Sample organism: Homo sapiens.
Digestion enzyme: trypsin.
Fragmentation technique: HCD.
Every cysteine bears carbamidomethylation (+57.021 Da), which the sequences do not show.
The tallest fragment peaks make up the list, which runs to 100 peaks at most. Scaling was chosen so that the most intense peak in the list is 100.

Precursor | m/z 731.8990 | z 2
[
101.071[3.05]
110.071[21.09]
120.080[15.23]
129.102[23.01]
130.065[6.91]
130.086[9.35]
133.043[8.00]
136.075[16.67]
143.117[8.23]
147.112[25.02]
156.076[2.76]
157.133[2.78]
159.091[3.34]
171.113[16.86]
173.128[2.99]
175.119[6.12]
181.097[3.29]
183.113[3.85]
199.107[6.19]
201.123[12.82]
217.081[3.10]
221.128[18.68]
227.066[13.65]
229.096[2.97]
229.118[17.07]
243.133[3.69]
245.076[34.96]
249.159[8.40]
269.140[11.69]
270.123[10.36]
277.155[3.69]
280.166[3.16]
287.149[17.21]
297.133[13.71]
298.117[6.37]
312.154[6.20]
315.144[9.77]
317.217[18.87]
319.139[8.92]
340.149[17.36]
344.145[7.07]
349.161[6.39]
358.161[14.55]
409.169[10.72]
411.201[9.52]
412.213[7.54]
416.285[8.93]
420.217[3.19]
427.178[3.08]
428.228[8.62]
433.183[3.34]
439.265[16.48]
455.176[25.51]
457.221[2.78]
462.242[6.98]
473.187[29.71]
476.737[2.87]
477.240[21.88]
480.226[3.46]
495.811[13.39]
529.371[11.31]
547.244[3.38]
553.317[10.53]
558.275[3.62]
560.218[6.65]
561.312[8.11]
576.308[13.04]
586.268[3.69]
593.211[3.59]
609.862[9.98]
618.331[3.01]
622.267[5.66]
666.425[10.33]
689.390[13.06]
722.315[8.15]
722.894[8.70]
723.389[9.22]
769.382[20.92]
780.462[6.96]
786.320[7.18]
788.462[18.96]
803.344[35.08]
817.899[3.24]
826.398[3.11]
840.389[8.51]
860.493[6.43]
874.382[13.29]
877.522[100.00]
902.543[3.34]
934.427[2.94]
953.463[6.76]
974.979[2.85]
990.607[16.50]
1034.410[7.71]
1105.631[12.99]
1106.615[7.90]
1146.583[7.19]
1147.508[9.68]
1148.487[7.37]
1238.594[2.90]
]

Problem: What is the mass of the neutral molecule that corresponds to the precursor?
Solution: Applying (m/z − 1.00728) × 2 yields 1461.783 Da.

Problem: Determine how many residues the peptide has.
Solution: 13 residues.

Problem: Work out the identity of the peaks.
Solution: 147.112: y1+ +K; 317.217: y3+ +GL; 416.285: y4+ +V; 529.371: y5+ +L; 666.425: y6+ +H; 780.462: y7+ +N; 877.522: y8+ +P; 439.265: y8++; 990.607: y9+ +L; 495.811: y9++; 1105.631: y10+ +D; 553.317: y10++; 609.862: y11++ +L; 245.076: b2+ +ED; 358.161: b3+ +L; 473.187: b4+ +D; 586.268: b5+ +L; 934.427: b8+ +PNH; 1146.583: b10+ +LV; 129.102: y1-H2O+; 130.086: y1-NH3+; 860.493: y8-NH3+; 227.066: b2-H2O+; 340.149: b3-H2O+; 455.176: b4-H2O+; 217.081: a2+; 558.275: a5+; 722.894: precursor-H2O++; 723.389: precursor-NH3++; 143.117: internal GL-CO; 171.113: internal GL; 201.123: internal DL-CO; 229.118: internal DL; 344.145: internal DLD; 349.161: internal PNH; 462.242: internal LPNH; 561.312: internal PNHLV; 618.331: internal PNHLVG; 110.071: imm. H

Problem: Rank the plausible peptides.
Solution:
  EDLDLPNHLVGLK 99%

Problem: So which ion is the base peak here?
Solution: m/z 877.522 is due to y8+, that is, the last 8 residues (PNHLVGLK), charge 1+.